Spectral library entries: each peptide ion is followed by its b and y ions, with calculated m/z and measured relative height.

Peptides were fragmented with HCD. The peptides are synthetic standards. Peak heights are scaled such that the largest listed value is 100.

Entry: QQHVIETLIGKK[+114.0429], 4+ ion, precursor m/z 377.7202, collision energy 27
> (187.124 2.0) y4+++
> (195.129 3.0) y2++
> (247.130 1.0) b4++
> (261.156 16.0) y1
> (368.193 7.0) b6++
> (389.251 100.0) y2
> (394.183 18.0) b3
> (418.717 12.0) b7++
> (446.272 42.0) y3
> (493.252 15.0) b4
> (559.356 24.0) y4
> (606.336 6.0) b5
> (624.359 2.0) b11++
> (672.440 5.0) y5
> (735.378 8.0) b6
> (773.488 3.0) y6
> (836.426 12.0) b7

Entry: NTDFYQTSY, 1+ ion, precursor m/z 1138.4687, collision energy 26
> (182.081 9.0) y1
> (216.098 41.0) b2
> (269.113 12.0) y2
> (331.125 69.0) b3
> (370.161 16.0) y3
> (478.193 100.0) b4
> (498.219 43.0) y4
> (641.257 80.0) b5
> (661.283 31.0) y5
> (769.315 62.0) b6
> (870.363 55.0) b7
> (957.395 18.0) b8
> (1024.426 3.0) y8

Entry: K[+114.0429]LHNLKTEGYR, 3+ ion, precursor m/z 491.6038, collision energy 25
> (175.119 3.0) y1
> (313.151 12.0) y5++
> (356.229 12.0) b2
> (360.711 5.0) b5++
> (377.198 11.0) y6++
> (395.204 24.0) y3
> (424.759 29.0) b6++
> (433.740 4.0) y7++
> (475.283 24.0) b7++
> (490.762 30.0) y8++
> (493.288 11.0) b3
> (524.246 27.0) y4
> (539.804 10.0) b8++
> (559.291 100.0) y9++
> (607.331 9.0) b4
> (615.833 22.0) y10++
> (625.294 91.0) y5
> (720.415 36.0) b5
> (753.389 13.0) y6
> (848.510 12.0) b6
> (866.473 3.0) y7
> (980.516 3.0) y8

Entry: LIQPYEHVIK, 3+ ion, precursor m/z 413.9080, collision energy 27
> (147.113 60.4) y1
> (227.175 39.5) b2
> (248.666 2.3) y4++
> (260.197 34.9) y2
> (355.234 7.0) b3
> (359.265 16.3) y3
> (394.719 11.6) y6++
> (443.245 100.0) y7++
> (496.324 30.2) y4
> (625.367 25.6) y5
> (788.430 39.5) y6
> (885.483 60.4) y7

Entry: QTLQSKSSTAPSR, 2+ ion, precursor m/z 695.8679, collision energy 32
> (175.119 8.3) y1
> (230.114 25.0) b2
> (343.198 16.7) b3
> (359.204 33.3) y3
> (430.241 15.0) y4
> (460.743 3.3) y9++
> (471.256 10.0) b4
> (524.773 11.7) y10++
> (531.289 11.7) y5
> (558.288 1.7) b5
> (581.315 45.0) y11++
> (618.321 31.7) y6
> (631.839 25.0) y12++
> (705.353 100.0) y7
> (833.448 43.3) y8
> (920.480 98.3) y9
> (1032.532 6.7) b10
> (1048.538 55.0) y10
> (1161.622 30.0) y11

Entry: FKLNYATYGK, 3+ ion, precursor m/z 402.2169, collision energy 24
> (147.113 7.0) y1
> (204.134 39.0) y2
> (234.626 6.0) y4++
> (270.145 1.0) y5++
> (276.171 6.0) b2
> (333.684 5.0) b5++
> (351.676 2.0) y6++
> (367.198 38.0) y3
> (369.203 1.0) b6++
> (389.255 2.0) b3
> (468.245 100.0) y4
> (503.298 13.0) b4
> (529.287 13.0) y9++
> (539.282 33.0) y5
> (666.361 22.0) b5
> (702.346 4.0) y6
> (737.398 3.0) b6
> (816.389 2.0) y7

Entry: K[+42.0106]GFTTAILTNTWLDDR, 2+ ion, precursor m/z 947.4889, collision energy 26
> (175.119 13.0) y1
> (228.134 19.0) b2
> (290.146 17.0) y2
> (375.203 39.0) b3
> (405.173 14.0) y3
> (476.250 15.0) b4
> (518.257 23.0) y4
> (577.298 5.0) b5
> (648.335 15.0) b6
> (704.336 13.0) y5
> (761.419 17.0) b7
> (805.384 13.0) y6
> (874.503 8.0) b8
> (919.427 26.0) y7
> (975.551 4.0) b9
> (1020.474 72.0) y8
> (1133.559 100.0) y9
> (1190.642 3.0) b11
> (1246.643 59.0) y10
> (1317.680 44.0) y11
> (1418.727 36.0) y12
> (1519.775 26.0) y13
> (1666.844 4.0) y14
> (1723.865 4.0) y15

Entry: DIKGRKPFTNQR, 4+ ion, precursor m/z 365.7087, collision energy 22
> (175.119 3.1) y1
> (229.118 5.1) b2
> (303.178 8.2) y2
> (368.540 3.1) y9+++
> (411.239 100.0) y10+++
> (417.220 7.1) y3
> (448.933 12.2) y11+++
> (471.780 1.0) b8++
> (518.268 3.1) y4
> (522.303 2.0) b9++
> (616.355 1.0) y10++

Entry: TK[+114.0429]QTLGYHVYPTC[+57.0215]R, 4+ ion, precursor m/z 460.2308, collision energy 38
> (175.119 16.0) y1
> (236.629 1.0) b3++
> (267.129 5.0) y4++
> (335.150 14.0) y2
> (344.193 11.0) b2
> (436.197 17.0) y3
> (466.724 20.0) y7++
> (472.251 14.0) b3
> (522.267 2.0) b8++
> (533.250 85.0) y4
> (548.256 2.0) y8++
> (573.299 11.0) b4
> (576.766 10.0) y9++
> (633.308 5.0) y10++
> (683.832 3.0) y11++
> (686.383 1.0) b5
> (696.313 100.0) y5
> (795.382 61.0) y6
> (906.468 3.0) b7
> (932.441 12.0) y7
> (1095.504 1.0) y8
> (1152.526 4.0) y9

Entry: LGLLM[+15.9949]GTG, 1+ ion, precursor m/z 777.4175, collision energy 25
> (177.087 1.0) y2
> (284.197 39.0) b3
> (381.144 97.0) y4
> (397.281 25.0) b4
> (494.228 57.0) y5
> (544.316 100.0) b5
> (601.338 27.0) b6
> (607.312 16.0) y6
> (664.333 8.0) y7
> (702.385 53.0) b7